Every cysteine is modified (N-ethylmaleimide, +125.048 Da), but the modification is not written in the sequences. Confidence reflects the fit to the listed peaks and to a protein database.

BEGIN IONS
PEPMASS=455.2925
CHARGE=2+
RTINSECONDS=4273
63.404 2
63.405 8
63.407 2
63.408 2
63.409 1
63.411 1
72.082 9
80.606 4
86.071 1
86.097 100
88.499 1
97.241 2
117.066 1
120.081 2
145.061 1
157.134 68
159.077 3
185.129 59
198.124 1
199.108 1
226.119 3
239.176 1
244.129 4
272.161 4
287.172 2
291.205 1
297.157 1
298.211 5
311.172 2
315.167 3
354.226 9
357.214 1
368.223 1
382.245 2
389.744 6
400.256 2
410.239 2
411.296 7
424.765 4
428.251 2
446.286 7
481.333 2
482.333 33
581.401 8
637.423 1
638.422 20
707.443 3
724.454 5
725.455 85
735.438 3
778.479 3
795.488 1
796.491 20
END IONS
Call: LASGVALLR[+10.0083]
Confidence in the match: 0.99
Next best: none
PTMs: a heavy SILAC label on R9
Error: +2.4 ppm
Bond coverage: 8 of 8
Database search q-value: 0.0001
Source protein: Heat shock protein 60A (Hsp60A, O02649)
Precursor neutral mass: 908.570 Da
Order not shown by the fragments: none
Matched peaks: imm. V (72.082) | imm. L/I (86.097) | internal SG-CO (117.066) | internal SG (145.061) | a2 (157.134) | internal AS (159.077) | b2 (185.129) | internal SGV-H2O (226.119) | internal SGV (244.129) | b3 (272.161) | y5++ (291.205) | y2 (298.211) | b4-H2O (311.172) | internal ASGV (315.167) | y7-H2O++ (354.226) | y8-H2O++ (389.744) | a5 (400.256) | b5-H2O (410.239) | y3 (411.296) | b5 (428.251) | precursor-H2O++ (446.286) | y4 (482.333) | y5 (581.401) | y6 (638.422) | b8-H2O (707.443) | b8 (725.455) | y8-H2O (778.479) | y8 (796.491)

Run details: Derived from Drosophila melanogaster. Recorded for this sample: strain: S2R+; material: cells; silac mix: Hakai knockdown (heavy) vs lacZ control knockdown (light), forward. Enzyme used for proteolysis: trypsin. Run on Q Exactive Plus, fragmented with HCD.